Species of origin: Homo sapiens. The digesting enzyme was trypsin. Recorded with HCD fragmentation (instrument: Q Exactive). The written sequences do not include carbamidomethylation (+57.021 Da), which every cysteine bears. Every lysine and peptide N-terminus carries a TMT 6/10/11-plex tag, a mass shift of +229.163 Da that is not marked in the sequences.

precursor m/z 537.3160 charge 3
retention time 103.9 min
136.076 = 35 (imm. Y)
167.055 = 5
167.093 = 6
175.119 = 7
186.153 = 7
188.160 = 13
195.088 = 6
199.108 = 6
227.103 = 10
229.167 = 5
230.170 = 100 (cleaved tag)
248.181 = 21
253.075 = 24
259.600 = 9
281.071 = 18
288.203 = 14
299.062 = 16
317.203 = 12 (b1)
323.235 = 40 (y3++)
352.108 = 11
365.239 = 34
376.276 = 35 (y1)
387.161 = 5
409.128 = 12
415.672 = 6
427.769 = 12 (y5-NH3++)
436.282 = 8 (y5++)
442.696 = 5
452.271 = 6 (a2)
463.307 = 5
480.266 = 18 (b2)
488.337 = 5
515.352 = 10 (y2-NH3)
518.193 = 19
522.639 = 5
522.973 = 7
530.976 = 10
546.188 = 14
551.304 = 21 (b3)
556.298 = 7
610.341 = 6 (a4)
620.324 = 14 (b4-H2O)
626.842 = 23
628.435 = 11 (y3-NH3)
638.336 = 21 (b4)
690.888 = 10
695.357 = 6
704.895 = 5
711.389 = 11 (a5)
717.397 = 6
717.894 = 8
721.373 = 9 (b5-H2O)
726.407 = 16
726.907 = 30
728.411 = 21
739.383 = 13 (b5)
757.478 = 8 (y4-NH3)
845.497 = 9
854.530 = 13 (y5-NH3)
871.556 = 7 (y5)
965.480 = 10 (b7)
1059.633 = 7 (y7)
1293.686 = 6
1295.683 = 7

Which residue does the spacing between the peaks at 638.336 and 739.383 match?
The match is threonine (T): gap 101.047, residue mass 101.048.

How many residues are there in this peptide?
It contains 10 residues.

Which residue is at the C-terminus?
Lysine, K.

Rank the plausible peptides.
SYASTPELRK, 99%

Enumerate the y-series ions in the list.
y1, y3, y5 and y7.

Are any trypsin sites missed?
Missed cleavage count: 1; located after R9.